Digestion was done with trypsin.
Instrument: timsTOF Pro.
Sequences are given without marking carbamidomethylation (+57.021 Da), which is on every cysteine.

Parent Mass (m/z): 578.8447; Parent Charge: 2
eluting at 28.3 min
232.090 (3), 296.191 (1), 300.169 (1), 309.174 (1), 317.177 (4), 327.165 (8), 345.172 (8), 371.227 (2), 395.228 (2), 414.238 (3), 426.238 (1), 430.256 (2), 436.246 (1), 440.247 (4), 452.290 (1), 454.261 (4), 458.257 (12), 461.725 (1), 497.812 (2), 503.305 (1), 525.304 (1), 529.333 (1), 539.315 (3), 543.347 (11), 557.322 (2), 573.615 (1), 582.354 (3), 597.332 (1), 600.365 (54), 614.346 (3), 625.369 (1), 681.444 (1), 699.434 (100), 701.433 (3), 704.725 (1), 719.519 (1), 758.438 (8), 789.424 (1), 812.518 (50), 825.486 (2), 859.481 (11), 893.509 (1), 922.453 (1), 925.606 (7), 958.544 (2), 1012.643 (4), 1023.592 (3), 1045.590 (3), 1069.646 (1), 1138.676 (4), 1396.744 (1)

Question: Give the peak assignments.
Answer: 543.35: y5; 600.37: y6; 699.43: y7; 812.52: y8; 925.61: y9; 1012.64: y10; 1069.65: y11; 232.09: b3; 345.17: b4; 458.26: b5; 557.32: b6; 614.35: b7; 582.35: y6-18; 497.81: y10-18^2; 327.17: b4-18; 440.25: b5-18; 539.32: b6-18; 893.51: b10-18; 317.18: a4; 529.33: a6; 371.23: int GSLI

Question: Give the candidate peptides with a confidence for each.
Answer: SGSLIVGPSIVK
Certainty: confident, 99%
Alternatives: nothing close

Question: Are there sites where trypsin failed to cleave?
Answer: No, none.

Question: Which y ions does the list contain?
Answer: y5, y6, y7, y8, y9, y10 and y11.